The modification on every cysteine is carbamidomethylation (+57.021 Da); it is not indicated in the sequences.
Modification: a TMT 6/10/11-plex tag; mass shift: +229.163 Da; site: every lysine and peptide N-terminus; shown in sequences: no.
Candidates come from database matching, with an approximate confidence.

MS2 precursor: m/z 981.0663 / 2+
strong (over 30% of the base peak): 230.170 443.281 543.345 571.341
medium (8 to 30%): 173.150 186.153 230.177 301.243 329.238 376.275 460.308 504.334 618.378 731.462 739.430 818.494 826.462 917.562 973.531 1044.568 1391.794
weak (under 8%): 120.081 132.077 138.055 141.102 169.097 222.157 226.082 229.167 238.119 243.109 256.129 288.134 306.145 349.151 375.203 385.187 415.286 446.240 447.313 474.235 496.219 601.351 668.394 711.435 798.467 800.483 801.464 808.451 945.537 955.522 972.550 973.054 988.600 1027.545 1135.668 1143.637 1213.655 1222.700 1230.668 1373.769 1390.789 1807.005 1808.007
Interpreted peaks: {"imm F": 120.081, "internal PA-CO": 141.102, "internal PA": 169.097, "whole tag": 230.170, "internal PAS-H2O": 238.119, "internal NQ": 243.109, "internal PAS": 256.129, "internal ASF-H2O": 288.134, "a1+": 301.243, "internal ASF": 306.145, "b1+": 329.238, "y1+": 376.275, "a2+": 415.286, "b2+": 443.281, "y2+": 447.313, "internal PASFA": 474.235, "y3+": 504.334, "a3+": 543.345, "b3+": 571.341, "y4-NH3+": 601.351, "y4+": 618.378, "b4+": 668.394, "a5+": 711.435, "y5+": 731.462, "b5+": 739.430, "a6+": 798.467, "y6-H2O+": 800.483, "y6-NH3+": 801.464, "b6-H2O+": 808.451, "y6+": 818.494, "b6+": 826.462, "y7+": 917.562, "a7+": 945.537, "b7-H2O+": 955.522, "precursor-NH3++": 972.550, "precursor-NH3++ 13C": 973.054, "b7+": 973.531, "y8+": 988.600, "b8-NH3+": 1027.545, "b8+": 1044.568, "y9+": 1135.668, "b9+": 1143.637, "y10+": 1222.700, "b10+": 1230.668, "y12-NH3+": 1373.769, "y12+": 1390.789, "y12+ 13C": 1391.794}
Potential peptides:
  VNQPASFAVSLNGAK: 99%
Chemical formula: C82[13C]8H147N21[15N]2O25
Theoretical neutral mass: 1960.1148 Da
Backbone bonds with an ion: 14 of 14
Protein match: Filamin-A (FLNA, P21333)
Observed mass: 1960.118 Da
Order taken from the database: none

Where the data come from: Species sampled: Homo sapiens. Enzymatic digestion was performed using trypsin. Mass spectrometer Q Exactive HF, fragmentation HCD.